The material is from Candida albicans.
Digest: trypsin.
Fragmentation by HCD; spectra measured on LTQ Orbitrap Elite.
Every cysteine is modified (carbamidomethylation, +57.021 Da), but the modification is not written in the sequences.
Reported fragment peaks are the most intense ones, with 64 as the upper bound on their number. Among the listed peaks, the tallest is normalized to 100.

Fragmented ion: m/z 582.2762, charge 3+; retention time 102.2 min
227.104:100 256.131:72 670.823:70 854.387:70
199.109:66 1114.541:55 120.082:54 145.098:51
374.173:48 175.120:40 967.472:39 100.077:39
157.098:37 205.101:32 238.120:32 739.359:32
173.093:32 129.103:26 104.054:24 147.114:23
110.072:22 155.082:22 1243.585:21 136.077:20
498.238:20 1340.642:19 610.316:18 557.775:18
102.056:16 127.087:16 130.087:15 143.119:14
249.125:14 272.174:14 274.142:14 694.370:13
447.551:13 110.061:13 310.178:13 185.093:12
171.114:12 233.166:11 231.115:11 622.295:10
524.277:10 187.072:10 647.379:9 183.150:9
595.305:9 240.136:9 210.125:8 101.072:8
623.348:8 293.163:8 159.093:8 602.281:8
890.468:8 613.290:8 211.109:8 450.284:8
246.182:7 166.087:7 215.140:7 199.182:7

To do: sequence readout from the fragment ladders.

The precursor m/z of 582.2762 at charge 3+ translates to a neutral mass of 1743.807 Da.

For the y series, read from the C-terminus and start from water plus a proton (19.018):
y1 175.120: +156.102 = R
y3 450.284: +275.164 = a gap that fits F + K (order open)
y4 610.316: +160.032 = C(+57.02)
y5 739.359: +129.043 = E
y6 854.387: +115.028 = D
y7 967.472: +113.085 = L/I
y8 1114.541: +147.069 = F
y9 1243.585: +129.044 = E
y10 1340.642: +97.057 = P
Subtract the last y ion from the whole peptide (MH+): 404.17 = a stretch of undetermined residues

b series | from N-terminus | start H+ (1.007):
b2 173.093: +172.086 = a gap that fits A + T (order open)
b3 274.142: +101.049 = T

Across the two ladders, b 274.142 to the complement of y 1340.642: 131.04 = M

Reading, N- to C-terminus: {172.086}TMPEFLDEC{275.164}R (unresolved stretches are given as masses). I and L are not distinguished.

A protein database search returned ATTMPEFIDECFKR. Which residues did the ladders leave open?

172.086 = AT (calculated 172.085)
275.164 = FK (calculated 275.163)
Calculated mass 1743.796 Da; observed 1743.807 Da.

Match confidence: confident
Assignments: 102.056 immonium E, 104.054 immonium M, 120.082 immonium F, 145.098 a2, 155.082 b2-H2O, 173.093 b2, 175.120 y1, 199.109 internal PE-CO, 227.104 internal PE, 256.131 b3-H2O, 274.142 b3, 374.173 internal PEF, 450.284 y3, 557.775 y8^2, 610.316 y4, 613.290 y9-H2O^2, 622.295 y9^2, 670.823 y10^2, 739.359 y5, 854.387 y6, 967.472 y7, 1114.541 y8, 1243.585 y9, 1340.642 y10